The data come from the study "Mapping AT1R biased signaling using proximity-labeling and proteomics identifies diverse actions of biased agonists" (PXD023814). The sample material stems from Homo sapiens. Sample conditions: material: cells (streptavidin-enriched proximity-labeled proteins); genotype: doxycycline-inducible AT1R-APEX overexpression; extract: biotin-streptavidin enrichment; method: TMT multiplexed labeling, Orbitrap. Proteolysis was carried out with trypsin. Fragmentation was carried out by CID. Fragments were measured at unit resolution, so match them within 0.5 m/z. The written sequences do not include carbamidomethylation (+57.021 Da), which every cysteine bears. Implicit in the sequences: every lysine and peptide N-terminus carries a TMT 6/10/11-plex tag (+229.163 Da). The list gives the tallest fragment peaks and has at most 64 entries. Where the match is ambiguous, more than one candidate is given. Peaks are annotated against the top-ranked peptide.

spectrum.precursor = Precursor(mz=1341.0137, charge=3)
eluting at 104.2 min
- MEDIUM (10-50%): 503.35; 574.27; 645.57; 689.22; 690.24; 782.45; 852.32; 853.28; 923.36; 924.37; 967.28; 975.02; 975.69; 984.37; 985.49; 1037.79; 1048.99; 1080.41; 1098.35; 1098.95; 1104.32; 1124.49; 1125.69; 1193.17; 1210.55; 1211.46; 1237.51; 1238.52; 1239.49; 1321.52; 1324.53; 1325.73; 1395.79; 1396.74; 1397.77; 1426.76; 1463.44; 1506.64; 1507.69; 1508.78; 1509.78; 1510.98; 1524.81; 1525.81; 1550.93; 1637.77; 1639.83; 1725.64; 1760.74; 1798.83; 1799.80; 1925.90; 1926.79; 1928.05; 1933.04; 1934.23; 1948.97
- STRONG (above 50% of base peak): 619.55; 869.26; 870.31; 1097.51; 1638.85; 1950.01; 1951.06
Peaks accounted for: 503.35 -> y4 | 574.27 -> y5 | 782.45 -> y7 | 869.26 -> y8 | 984.37 -> y9 | 1097.51 -> y10 | 1210.55 -> y11 | 1324.53 -> y12 | 1395.79 -> y13 | 1508.78 -> y14 | 1948.97 -> y18 | 975.02 -> y18(2+) | 1048.99 -> y19(2+) | 689.22 -> b4 | 852.32 -> b5 | 923.36 -> b6 | 1124.49 -> b8 | 1237.51 -> b9 | 1524.81 -> b12 | 1637.77 -> b13 | 1925.90 -> b15 | 1193.17 -> b19(2+) | 967.28 -> y9-17 | 1080.41 -> y10-17 | 1321.52 -> b10-17 | 1507.69 -> b12-17 | 1506.64 -> y27(2+) or b12-18 | 690.24 -> b4 isotope | 853.28 -> b5 isotope | 870.31 -> y8 isotope | 924.37 -> b6 isotope | 985.49 -> y9 isotope | 1098.35 -> y10 isotope | 1211.46 -> y11 isotope | 1238.52 -> b9 isotope | 1325.73 -> y12 isotope | 1396.74 -> y13 isotope | 1509.78 -> y14 isotope | 1525.81 -> b12 isotope | 1926.79 -> b15 isotope
Ranking: {"EMAQYASNITSVLCQFPSQQIANILDSHAATLNR": 0.99}
Molecular formula: C170[13C]4H279N48[15N]O56S2
Matched intensity: 68%
Backbone bonds with an ion: 20 of 33
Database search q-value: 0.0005
Organism: Homo sapiens
Order not shown by the fragments: E1-Q4, S7-N8, T10-V12, C14-Q15, P17-Q19, H28-A29, T31-R34